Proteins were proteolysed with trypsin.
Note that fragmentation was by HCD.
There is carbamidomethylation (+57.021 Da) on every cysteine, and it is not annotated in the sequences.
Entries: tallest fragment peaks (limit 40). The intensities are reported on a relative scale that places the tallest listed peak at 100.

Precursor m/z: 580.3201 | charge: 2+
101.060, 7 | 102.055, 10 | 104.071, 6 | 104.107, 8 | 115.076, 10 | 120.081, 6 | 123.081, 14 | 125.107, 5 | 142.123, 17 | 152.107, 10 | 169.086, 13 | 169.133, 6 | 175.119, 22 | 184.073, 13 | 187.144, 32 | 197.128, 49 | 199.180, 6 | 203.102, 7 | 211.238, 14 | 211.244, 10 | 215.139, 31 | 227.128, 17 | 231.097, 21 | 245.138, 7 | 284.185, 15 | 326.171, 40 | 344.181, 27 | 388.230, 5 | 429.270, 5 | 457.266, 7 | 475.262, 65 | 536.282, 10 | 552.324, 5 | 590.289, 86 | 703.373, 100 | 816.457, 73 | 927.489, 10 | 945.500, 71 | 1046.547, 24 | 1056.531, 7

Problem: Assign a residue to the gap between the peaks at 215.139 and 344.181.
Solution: The gap amounts to 129.042; the matching residue is glutamate (E) at residue mass 129.043.

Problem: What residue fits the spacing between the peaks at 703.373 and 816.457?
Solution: The spacing of 113.084 matches leucine or isoleucine (L/I), whose residue mass is 113.084.

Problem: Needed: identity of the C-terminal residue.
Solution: Residue: arginine (R).

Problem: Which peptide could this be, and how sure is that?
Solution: LTELLN(+0.98)SNVR
Match probability: 99%

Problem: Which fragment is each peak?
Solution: 175.12 [y1]; 388.23 [y3]; 475.26 [y4]; 590.29 [y5]; 703.37 [y6]; 816.46 [y7]; 945.50 [y8]; 1046.55 [y9]; 215.14 [b2]; 344.18 [b3]; 457.27 [b4]; 927.49 [y8-H2O]; 197.13 [b2-H2O]; 326.17 [b3-H2O]; 187.14 [a2]; 429.27 [a4]; 203.10 [int TE-CO]; 231.10 [int TE]; 102.06 [immonium E]

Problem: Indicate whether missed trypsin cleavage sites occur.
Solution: No site was missed.